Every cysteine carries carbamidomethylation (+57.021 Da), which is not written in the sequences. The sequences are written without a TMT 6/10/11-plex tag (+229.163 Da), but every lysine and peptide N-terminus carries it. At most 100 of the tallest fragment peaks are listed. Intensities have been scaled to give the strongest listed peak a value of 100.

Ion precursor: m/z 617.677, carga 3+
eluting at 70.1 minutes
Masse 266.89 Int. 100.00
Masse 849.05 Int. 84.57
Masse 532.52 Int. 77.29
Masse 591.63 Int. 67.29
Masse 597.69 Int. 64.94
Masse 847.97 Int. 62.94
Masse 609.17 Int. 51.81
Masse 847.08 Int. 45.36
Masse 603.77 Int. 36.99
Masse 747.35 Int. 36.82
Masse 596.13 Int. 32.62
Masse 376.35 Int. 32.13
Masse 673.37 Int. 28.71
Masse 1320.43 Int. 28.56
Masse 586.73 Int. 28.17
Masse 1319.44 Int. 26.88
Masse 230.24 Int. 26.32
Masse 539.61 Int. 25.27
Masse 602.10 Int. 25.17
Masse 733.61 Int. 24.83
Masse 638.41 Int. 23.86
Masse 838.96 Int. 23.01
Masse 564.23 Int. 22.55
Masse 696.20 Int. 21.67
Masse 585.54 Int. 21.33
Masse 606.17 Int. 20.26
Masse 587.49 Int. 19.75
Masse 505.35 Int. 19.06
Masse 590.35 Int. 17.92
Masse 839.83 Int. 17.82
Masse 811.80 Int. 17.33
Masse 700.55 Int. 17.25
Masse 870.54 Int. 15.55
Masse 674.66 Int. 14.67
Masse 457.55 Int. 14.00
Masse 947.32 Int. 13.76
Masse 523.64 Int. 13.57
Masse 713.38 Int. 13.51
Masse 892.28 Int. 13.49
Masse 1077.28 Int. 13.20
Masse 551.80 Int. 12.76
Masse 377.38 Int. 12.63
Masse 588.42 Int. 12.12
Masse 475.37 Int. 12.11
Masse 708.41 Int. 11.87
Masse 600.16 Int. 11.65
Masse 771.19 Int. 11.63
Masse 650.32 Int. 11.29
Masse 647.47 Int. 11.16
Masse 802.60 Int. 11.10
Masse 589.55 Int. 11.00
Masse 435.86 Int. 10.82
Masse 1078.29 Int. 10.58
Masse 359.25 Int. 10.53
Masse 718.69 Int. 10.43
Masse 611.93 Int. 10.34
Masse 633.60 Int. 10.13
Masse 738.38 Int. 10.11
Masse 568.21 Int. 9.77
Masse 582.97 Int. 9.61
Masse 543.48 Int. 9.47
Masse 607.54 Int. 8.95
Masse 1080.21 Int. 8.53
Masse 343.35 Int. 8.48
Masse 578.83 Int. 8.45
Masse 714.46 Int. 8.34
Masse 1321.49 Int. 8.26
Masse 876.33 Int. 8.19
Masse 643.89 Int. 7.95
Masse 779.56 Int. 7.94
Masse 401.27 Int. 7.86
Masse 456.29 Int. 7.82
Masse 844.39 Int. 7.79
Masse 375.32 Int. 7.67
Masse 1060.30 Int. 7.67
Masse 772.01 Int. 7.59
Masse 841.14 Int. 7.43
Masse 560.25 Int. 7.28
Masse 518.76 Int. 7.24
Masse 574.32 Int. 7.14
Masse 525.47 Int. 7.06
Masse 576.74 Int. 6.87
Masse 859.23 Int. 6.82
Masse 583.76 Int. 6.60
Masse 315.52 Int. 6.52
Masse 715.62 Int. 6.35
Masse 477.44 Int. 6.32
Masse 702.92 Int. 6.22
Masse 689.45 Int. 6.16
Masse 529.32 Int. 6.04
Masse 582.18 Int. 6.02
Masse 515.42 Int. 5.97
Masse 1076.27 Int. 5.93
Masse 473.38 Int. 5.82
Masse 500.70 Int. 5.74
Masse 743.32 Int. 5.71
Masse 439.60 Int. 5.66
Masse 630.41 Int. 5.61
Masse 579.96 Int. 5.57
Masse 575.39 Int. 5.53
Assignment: EGWAPASYIDKR (high, 95%)
Formula: C79[13C]8H133N19[15N]2O23
Calculated mass: 1850.0092 Da
Protein's organism: Homo sapiens
Order not shown by the fragments: P5-I9
Peak labels:
* 266.89 = y2(2+)
* 359.25 = b1
* 532.52 = y2
* 574.32 = a3
* 602.10 = b3
* 611.93 = p-H2O(3+)
* 647.47 = y3
* 673.37 = b4
* 718.69 = y10(2+)
* 743.32 = y4-NH3
* 747.35 = y11(2+)
* 838.96 = b11(2+)
* 1319.44 = b10

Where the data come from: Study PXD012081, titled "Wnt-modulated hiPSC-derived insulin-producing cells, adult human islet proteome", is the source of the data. The sample material stems from Homo sapiens. Experimental condition: run type: fraction series; material: hiPSC-derived pancreatic endocrine cells and adult pancreatic islets (mixed in TMT pool); extract: basic pH reversed-phase peptide fraction. The proteins underwent trypsin digestion. How were the spectra acquired? On Orbitrap Fusion, using CID. Fragment m/z values are accurate only to about 0.5.